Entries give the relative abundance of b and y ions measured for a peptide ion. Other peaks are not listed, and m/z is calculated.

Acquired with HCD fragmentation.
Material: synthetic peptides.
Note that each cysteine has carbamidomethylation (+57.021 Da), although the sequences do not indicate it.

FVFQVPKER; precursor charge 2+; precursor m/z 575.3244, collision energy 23
(175.119 6) y1
(247.144 28) b2
(378.722 3) y6^2+
(394.213 6) b3
(452.256 100) y7^2+
(501.790 12) y8^2+
(522.271 11) b4
(529.309 63) y4
(621.340 17) b5
(628.378 24) y5
(756.436 23) y6
(903.505 50) y7
(975.530 6) b8

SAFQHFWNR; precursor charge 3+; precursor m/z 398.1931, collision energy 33
(159.076 18) b2
(175.119 26) y1
(238.124 1) y3^2+
(286.135 2) b5^2+
(289.162 16) y2
(380.188 46) y5^2+
(475.241 54) y3
(517.751 7) y7^2+
(553.270 3) y8^2+
(622.310 100) y4
(759.369 74) y5
(887.427 11) y6

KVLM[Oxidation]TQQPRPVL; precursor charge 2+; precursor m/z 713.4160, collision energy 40
(132.102 3) y1
(228.171 21) b2
(231.170 3) y2
(328.223 33) y3
(341.255 15) b3
(484.324 10) y4
(488.290 3) b4
(581.377 100) y5
(589.338 1) b5
(709.436 33) y6
(717.396 1) b6
(837.494 52) y7
(845.455 3) b7
(938.542 80) y8
(1085.577 12) y9
(1198.661 12) y10
(1297.730 3) y11

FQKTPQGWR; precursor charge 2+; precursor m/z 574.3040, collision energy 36
(175.119 15) y1
(276.134 22) b2
(322.169 9) y5^2+
(361.198 1) y2
(404.229 1) b3
(418.220 7) y3
(436.741 3) y7^2+
(487.248 1) b8^2+
(505.277 12) b4
(546.278 5) y4
(643.331 100) y5
(744.379 46) y6
(872.474 69) y7
(1000.532 4) y8

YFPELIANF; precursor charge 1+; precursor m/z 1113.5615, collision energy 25
(280.129 4) y2
(311.139 8) b2
(351.166 5) y3
(408.192 1) b3
(464.250 7) y4
(537.234 15) b4
(577.334 9) y5
(650.318 65) b5
(763.403 85) b6
(803.430 100) y7
(834.440 42) b7
(948.483 13) b8
(950.498 3) y8

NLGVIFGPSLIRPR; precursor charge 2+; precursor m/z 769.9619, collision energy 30
(175.119 20) y1
(228.134 71) b2
(272.172 34) y2
(285.156 100) b3
(384.224 96) b4
(428.273 5) y3
(448.277 15) y8^2+
(497.308 21) b5
(521.811 19) y9^2+
(578.353 30) y10^2+
(627.888 13) y11^2+
(644.377 6) b6
(656.398 60) y12^2+
(701.398 4) b7
(712.940 26) y13^2+
(838.526 34) y7
(895.547 66) y8
(1042.616 79) y9
(1155.700 52) y10
(1267.752 17) b12
(1311.790 6) y12

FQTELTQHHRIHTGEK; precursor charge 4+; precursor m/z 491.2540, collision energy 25
(147.113 2) y1
(276.134 16) b2
(372.200 1) y9^3+
(377.182 1) b3
(420.738 1) y7^2+
(434.225 1) y4
(448.569 1) y11^3+
(486.264 6) y12^3+
(489.267 5) y8^2+
(529.278 6) y13^3+
(557.797 5) y9^2+
(562.953 100) b14^3+
(562.961 100) y14^3+
(605.647 7) y15^3+
(605.968 5) b15^3+
(621.826 2) y10^2+
(672.350 8) y11^2+
(728.892 17) y12^2+
(793.413 3) y13^2+
(843.927 1) b14^2+
(843.937 1) y14^2+

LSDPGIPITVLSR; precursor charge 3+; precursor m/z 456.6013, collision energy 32
(175.119 15) y1
(201.123 9) b2
(262.151 60) y2
(316.150 6) b3
(375.235 100) y3
(393.248 10) y7^2+
(474.303 40) y4
(478.300 30) y9^2+
(575.351 22) y5
(583.309 1) b6
(627.856 2) y12^2+
(688.435 1) y6
(785.488 11) y7

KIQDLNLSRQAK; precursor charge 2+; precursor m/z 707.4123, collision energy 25
(147.113 7) y1
(346.208 11) y3
(485.272 27) b4
(586.823 37) y10^2+
(589.342 10) y5
(598.356 5) b5
(634.359 48) b11^2+
(643.365 100) y11^2+
(816.469 17) y7
(929.553 28) y8
(1044.580 14) y9
(1172.638 12) y10
(1285.722 9) y11

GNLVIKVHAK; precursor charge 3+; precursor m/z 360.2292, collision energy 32
(147.113 57) y1
(172.072 80) b2
(178.108 5) y3^2+
(218.150 36) y2
(227.642 2) y4^2+
(285.156 10) b3
(291.690 15) y5^2+
(348.232 38) y6^2+
(355.209 84) y3
(384.224 1) b4
(397.766 17) y7^2+
(454.277 86) y4
(582.372 100) y5
(695.456 45) y6
(794.525 5) y7

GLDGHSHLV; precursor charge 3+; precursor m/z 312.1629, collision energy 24
(118.086 9) y1
(171.113 10) b2
(231.170 13) y2
(296.664 17) y5^2+
(325.174 13) y6^2+
(352.659 3) b7^2+
(368.229 3) y3
(382.688 100) y7^2+
(439.230 5) y8^2+
(455.261 10) y4
(592.320 3) y5